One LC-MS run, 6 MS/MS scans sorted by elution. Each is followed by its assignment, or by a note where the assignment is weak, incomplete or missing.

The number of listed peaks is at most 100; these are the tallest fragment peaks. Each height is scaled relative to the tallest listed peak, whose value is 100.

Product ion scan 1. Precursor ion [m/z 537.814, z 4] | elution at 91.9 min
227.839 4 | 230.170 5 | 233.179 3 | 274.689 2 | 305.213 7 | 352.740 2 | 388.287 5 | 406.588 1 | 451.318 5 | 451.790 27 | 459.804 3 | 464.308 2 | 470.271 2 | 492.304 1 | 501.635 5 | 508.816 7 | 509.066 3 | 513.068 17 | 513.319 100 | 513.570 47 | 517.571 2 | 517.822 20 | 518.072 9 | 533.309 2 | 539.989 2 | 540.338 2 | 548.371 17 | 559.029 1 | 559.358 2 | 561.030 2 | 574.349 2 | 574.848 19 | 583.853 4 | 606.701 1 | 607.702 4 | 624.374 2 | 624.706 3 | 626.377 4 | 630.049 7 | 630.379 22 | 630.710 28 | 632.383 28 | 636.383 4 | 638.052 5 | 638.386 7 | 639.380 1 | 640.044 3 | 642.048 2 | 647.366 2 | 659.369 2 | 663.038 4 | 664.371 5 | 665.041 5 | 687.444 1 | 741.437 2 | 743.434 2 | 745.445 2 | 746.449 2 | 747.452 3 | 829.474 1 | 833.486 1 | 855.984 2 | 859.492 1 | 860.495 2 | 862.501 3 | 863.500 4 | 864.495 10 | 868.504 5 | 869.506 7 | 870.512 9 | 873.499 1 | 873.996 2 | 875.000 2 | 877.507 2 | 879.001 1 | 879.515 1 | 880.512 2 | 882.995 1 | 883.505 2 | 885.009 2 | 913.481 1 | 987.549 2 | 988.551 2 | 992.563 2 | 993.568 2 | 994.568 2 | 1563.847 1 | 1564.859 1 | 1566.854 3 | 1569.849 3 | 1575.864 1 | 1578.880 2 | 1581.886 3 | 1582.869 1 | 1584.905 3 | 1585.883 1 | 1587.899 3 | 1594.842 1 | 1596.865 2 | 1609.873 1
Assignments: y2(2+) (274.689) | cleaved tag (305.213) | y3(2+) (352.740) | y1 (451.318) | y5(2+) (451.790) | precursor-H3PO4(4+) (513.319) | precursor-H3PO4(4+) isotope (513.570) | precursor-H2O(4+) (533.309) | b4(2+) (540.338) | y2 (548.371) | b5-H3PO4(2+) (574.848) | b3 (647.366) | y3-NH3 (687.444)
Peptide: [+42.0106]-GDK[+304.2071]K[+304.2071]S[+79.9663]PTRPK[+304.2071] (99%)
Modifications: acetylation on the N-terminus, a TMTpro tag on K3, a TMTpro tag on K4, phosphorylation on S5 and a TMTpro tag on K10; Calculated mass: 2147.2285 Da; Share of listed intensity explained: 40%; Order not shown by the fragments: G1-K3, P6-T7

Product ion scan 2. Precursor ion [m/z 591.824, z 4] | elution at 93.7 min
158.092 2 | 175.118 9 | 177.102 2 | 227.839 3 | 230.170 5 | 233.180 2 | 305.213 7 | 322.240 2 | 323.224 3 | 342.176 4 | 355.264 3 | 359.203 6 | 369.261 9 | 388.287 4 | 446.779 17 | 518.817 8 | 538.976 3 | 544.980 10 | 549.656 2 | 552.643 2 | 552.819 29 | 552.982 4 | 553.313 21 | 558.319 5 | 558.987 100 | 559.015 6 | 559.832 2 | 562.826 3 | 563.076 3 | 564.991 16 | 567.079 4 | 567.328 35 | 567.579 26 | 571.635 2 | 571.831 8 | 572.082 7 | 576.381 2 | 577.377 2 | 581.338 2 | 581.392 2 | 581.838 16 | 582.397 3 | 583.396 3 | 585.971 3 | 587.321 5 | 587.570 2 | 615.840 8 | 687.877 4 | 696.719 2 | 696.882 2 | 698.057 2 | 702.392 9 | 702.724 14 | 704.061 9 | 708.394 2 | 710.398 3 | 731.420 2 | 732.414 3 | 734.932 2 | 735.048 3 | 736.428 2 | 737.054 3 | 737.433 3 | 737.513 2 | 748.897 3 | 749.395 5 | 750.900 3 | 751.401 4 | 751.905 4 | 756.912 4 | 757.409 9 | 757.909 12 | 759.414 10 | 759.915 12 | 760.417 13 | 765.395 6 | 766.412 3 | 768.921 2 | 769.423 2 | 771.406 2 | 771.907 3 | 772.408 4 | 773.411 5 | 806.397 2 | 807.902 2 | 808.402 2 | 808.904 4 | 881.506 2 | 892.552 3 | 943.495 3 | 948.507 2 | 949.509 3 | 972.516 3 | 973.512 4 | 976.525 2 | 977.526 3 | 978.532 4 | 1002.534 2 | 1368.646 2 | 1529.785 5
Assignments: y1-NH3 (158.092) | y1 (175.118) | cleaved tag (305.213) | y3-NH3 (342.176) | y3 (359.203) | b1(2+) (369.261) | y5(2+) (446.779) | b4(2+) (518.817) | y7(2+) (552.819) | precursor-H3PO4(4+) (567.328) | precursor-H3PO4(4+) isotope (567.579) | b6-H3PO4(2+) (581.838) | precursor-H2O(4+) (587.321) | precursor-NH3(4+) (587.570) | y9-H3PO4(2+) (615.840) | b8-H3PO4(2+) (687.877) | b1 (737.513) | y12-H3PO4(2+) (765.395) | y5 (892.552) | y12-H3PO4 (1529.785)
Peptide: [+304.2071]-K[+304.2071]PSDGS[+79.9663]PDTK[+304.2071]PSR (99%)
Modifications: a TMTpro tag on the N-terminus, a TMTpro tag on K1, phosphorylation on S6 and a TMTpro tag on K10; Calculated mass: 2363.2668 Da; Share of listed intensity explained: 32%; Taxon: Homo sapiens; Order not shown by the fragments: P2-D4, G5-S6, P7-D8, T9-K10, P11-S12

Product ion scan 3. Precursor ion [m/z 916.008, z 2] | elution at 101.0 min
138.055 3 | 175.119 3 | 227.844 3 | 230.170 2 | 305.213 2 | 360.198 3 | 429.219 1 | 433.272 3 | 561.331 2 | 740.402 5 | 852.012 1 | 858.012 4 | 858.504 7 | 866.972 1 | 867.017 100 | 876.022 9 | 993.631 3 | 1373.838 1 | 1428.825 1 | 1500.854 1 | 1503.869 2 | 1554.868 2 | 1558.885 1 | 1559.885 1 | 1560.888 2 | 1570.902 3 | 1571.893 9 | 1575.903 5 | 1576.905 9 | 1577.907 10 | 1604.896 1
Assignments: y1 (175.119) | cleaved tag (305.213) | y3 (360.198) | y4-H3PO4 (429.219) | b1 (433.272) | b2 (561.331) | y7-H3PO4 (740.402) | precursor-H3PO4(2+) (867.017) | b3 (993.631) | b7-H3PO4 (1373.838)
Peptide: [+304.2071]-QQK[+304.2071]PTLS[+79.9663]GQR (90%) or [+304.2071]-QQK[+304.2071]PT[+79.9663]LSGQR (5%)
Localization is not certain.
Modifications: a TMTpro tag on the N-terminus, a TMTpro tag on K3 and phosphorylation on S7; Calculated mass: 1830.0010 Da; Share of listed intensity explained: 62%; Taxon: Homo sapiens; Order not shown by the fragments: P4-S7, G8-Q9

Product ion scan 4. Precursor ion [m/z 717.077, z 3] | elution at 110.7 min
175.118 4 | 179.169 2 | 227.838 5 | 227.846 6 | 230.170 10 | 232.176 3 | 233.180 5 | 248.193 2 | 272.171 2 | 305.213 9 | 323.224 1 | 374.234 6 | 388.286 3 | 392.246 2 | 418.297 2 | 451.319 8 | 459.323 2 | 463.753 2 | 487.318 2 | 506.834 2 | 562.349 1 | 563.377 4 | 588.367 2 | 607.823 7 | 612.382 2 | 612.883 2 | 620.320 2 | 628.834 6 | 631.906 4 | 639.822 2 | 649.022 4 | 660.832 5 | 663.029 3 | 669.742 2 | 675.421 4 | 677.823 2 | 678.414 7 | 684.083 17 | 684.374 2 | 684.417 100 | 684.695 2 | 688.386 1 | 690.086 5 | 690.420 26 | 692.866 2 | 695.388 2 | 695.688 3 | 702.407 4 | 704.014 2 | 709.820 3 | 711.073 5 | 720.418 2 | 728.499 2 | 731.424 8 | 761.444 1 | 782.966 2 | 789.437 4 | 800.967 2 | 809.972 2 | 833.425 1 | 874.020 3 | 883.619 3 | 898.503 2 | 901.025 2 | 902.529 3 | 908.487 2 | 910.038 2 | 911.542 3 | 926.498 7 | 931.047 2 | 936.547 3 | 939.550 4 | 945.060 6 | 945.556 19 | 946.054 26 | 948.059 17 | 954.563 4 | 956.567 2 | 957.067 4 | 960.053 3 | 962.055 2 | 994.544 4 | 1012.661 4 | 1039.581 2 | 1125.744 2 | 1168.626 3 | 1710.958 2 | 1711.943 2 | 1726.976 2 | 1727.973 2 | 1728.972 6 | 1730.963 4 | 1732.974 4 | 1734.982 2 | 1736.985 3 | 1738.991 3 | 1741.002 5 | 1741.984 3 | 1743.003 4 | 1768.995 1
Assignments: cleaved tag (305.213) | y1 (451.319) | b6-H3PO4(2+) (463.753) | b2-H3PO4 (487.318) | y3(2+) (506.834) | y4(2+) (563.377) | b3-H3PO4 (588.367) | y5(2+) (631.906) | y6(2+) (675.421) | precursor-H3PO4(3+) (684.417) | b4-H3PO4 (702.407) | precursor-H2O(3+) (711.073) | y8(2+) (782.966) | b5-H3PO4 (789.437) | b9-H3PO4(2+) (800.967) | y2 (883.619) | b6-H3PO4 (926.498) | y3 (1012.661) | b7-H3PO4 (1039.581) | y4 (1125.744) | b8-H3PO4 (1168.626)
Peptide: [+304.2071]-S[+79.9663]LTNSHLEK[+304.2071]K[+304.2071] (65%) or [+304.2071]-SLTNS[+79.9663]HLEK[+304.2071]K[+304.2071] (15%) or [+304.2071]-SLT[+79.9663]NSHLEK[+304.2071]K[+304.2071] (15%)
Localization is not certain.
Taxon: Homo sapiens

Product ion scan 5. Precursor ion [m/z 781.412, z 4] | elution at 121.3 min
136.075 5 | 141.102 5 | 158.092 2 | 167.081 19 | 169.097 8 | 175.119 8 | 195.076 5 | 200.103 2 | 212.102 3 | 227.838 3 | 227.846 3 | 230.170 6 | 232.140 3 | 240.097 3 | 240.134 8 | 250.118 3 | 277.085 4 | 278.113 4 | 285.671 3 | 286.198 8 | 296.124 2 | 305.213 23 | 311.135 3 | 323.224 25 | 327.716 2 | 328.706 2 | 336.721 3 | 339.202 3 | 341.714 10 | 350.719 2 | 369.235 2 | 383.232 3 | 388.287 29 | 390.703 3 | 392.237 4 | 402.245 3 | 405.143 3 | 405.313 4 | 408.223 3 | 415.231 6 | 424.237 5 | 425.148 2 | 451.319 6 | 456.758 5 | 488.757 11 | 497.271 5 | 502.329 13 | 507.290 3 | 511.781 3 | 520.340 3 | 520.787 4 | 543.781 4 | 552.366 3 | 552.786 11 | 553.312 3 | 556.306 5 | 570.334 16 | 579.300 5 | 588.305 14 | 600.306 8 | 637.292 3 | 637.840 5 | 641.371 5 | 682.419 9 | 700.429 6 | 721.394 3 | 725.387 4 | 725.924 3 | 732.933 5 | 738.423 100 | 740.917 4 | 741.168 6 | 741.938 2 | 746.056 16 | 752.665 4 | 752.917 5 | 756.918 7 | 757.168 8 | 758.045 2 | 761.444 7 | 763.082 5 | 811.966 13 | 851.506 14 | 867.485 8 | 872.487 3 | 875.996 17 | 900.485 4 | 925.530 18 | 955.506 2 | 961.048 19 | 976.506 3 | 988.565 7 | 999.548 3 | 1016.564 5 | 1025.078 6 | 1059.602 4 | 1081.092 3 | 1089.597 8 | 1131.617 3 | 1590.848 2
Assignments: y1-NH3 (158.092) | y1 (175.119) | y2 (232.140) | internal APA (240.134) | y6(2+) (285.671) | cleaved tag (305.213) | internal PAAV (339.202) | y4 (402.245) | internal M[+15.9949]EQ (405.143) | internal PAPAA (408.223) | internal PAPAAV (507.290) | y6-NH3 (553.312) | y6 (570.334) | y7 (641.371) | y8-NH3 (721.394) | y8 (738.423) | precursor-H3PO4(4+) (756.918) | precursor-H3PO4(4+) isotope (757.168) | b15(3+) (758.045) | y9 (851.506) | y10 (988.565) | y11 (1059.602)
Peptide: [+304.2071]-K[+304.2071]S[+79.9663]PTM[+15.9949]EQAVQTASAHLPAPAAVGR (35%) or [+304.2071]-K[+304.2071]SPTM[+15.9949]EQAVQTAS[+79.9663]AHLPAPAAVGR (35%) or [+304.2071]-K[+304.2071]SPTM[+15.9949]EQAVQT[+79.9663]ASAHLPAPAAVGR (15%) or [+304.2071]-K[+304.2071]SPT[+79.9663]M[+15.9949]EQAVQTASAHLPAPAAVGR (5%)
Localization is not certain.
Taxon: Homo sapiens

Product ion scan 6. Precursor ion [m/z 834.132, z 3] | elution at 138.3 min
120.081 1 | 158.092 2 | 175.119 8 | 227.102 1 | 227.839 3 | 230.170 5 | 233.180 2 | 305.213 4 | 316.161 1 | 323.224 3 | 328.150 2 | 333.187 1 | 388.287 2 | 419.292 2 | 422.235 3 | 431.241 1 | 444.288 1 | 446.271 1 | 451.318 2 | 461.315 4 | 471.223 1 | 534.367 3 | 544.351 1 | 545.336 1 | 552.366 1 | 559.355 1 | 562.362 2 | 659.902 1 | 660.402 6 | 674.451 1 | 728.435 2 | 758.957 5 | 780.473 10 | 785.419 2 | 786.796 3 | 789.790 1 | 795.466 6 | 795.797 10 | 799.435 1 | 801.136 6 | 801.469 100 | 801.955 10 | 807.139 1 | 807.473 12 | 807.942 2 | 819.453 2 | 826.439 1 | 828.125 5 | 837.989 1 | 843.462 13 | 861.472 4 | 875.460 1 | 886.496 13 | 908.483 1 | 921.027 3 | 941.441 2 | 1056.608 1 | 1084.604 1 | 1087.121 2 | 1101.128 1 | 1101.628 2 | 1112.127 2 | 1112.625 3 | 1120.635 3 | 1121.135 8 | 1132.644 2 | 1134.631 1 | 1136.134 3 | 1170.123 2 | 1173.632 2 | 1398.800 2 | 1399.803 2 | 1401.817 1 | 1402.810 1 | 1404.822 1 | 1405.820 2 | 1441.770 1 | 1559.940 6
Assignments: y1-NH3 (158.092) | y1 (175.119) | internal PE (227.102) | cleaved tag (305.213) | y3-NH3 (316.161) | internal PET (328.150) | y3 (333.187) | b5-H3PO4(2+) (422.235) | y4 (446.271) | b1 (461.315) | b5(2+) (471.223) | a2 (534.367) | b2-H2O (544.351) | b2-NH3 (545.336) | y5 (559.355) | b2 (562.362) | y9(2+) (659.902) | y6 (660.402) | internal GALK[+304.2071] (674.451) | b4-H3PO4 (728.435) | b9-H3PO4(2+) (758.957) | y12(2+) (780.473) | b9-NH3(2+) (799.435) | precursor-H3PO4(3+) (801.469) | b9(2+) (807.942) | precursor-H2O(3+) (828.125) | y13(2+) (837.989) | b5-H3PO4 (843.462) | y8 (886.496) | y15-H3PO4(2+) (921.027) | b5 (941.441) | b14(2+) (1084.604) | y12 (1559.940)
Peptide: [+304.2071]-RTPS[+79.9663]DGALK[+304.2071]PETLLASR (95%)
Modifications: a TMTpro tag on the N-terminus, phosphorylation on S4 and a TMTpro tag on K9; Calculated mass: 2499.3707 Da; Share of listed intensity explained: 62%; Taxon: Homo sapiens; Order not shown by the fragments: P3-S4, G6-L8, P10-E11, A15-S16

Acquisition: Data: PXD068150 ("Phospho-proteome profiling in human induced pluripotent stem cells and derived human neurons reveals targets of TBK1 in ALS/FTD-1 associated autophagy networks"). The sample was sourced from Homo sapiens. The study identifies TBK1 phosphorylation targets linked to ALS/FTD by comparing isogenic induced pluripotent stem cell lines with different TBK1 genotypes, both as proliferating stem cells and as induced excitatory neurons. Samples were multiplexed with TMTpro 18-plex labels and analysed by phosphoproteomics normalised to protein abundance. Experimental condition: method: TMTpro 18-plex, Orbitrap HCD MS2. enzyme=trypsin. Precursors were fragmented using HCD.